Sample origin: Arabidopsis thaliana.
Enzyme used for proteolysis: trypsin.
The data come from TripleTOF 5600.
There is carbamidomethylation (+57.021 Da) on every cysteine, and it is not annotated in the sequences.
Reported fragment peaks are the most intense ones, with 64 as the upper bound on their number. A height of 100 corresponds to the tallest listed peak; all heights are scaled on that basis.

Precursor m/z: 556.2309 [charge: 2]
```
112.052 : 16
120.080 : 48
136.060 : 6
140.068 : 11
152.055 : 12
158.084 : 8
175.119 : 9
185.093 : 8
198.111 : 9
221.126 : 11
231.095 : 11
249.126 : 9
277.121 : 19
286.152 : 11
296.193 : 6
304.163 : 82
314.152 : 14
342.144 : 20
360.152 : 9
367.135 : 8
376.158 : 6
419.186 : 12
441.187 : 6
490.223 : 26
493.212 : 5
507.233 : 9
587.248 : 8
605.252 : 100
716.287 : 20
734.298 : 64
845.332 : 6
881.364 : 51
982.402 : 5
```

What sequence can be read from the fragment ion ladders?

The precursor ion (m/z 556.2309, charge 2+) has a neutral mass of 1110.447 Da.

Start at 19.018 (water plus a proton) and follow the y series from the C-terminus:
y1 175.119: +156.101 = R
y2 304.163: +129.044 = E
y3 419.186: +115.023 = D
y4 490.223: +71.037 = A
y5 605.252: +115.029 = D
y6 734.298: +129.046 = E
y7 881.364: +147.066 = F
y8 982.402: +101.038 = T
Last y ion to MH+: 129.05 = E

Match: ETFEDADER, calculated mass 1110.447 Da.

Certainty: confident
Assignments:
605.252	y5
304.163	y2
734.298	y6
881.364	y7
120.080	immonium F
490.223	y4
716.287	y6-H2O
419.186	y3
231.095	b2
286.152	y2-H2O
175.119	y1
360.152	b3-H2O
587.248	y5-H2O
441.187	y7++
982.402	y8